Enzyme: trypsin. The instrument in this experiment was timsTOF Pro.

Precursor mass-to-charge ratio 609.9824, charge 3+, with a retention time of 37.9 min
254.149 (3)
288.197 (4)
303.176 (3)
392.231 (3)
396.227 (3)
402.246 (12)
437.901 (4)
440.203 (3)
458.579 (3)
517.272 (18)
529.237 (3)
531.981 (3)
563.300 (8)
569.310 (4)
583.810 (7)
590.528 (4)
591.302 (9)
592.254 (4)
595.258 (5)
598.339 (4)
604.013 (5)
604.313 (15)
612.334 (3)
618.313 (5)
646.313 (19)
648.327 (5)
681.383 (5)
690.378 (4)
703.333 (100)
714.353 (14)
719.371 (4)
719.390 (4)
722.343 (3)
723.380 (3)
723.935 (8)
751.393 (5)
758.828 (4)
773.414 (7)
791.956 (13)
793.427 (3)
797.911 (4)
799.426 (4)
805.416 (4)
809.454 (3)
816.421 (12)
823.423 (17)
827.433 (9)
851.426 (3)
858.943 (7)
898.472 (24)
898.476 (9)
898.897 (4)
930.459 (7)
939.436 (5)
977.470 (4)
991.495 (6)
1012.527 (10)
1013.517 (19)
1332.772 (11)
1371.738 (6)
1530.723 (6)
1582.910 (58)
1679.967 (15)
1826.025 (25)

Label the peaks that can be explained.
303.176 -> y3 +AGR, 402.246 -> y4 +V, 517.272 -> y5 +D, 646.313 -> y6 +E, 703.333 -> y7 +G, 816.421 -> y8 +I, 930.459 -> y9 +N, 805.416 -> y16^2, 714.353 -> b7, 827.433 -> b8 +L, 898.476 -> b9 +A, 1012.527 -> b10 +N, 563.300 -> b11^2 +I, 604.313 -> parent-17^3

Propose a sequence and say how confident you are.
AFASHSLLANIGEDVAGR (prob. 99%)

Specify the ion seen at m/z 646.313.
That's y6 at m/z 646.313, in other words the last 6 residues (EDVAGR), charge 1+.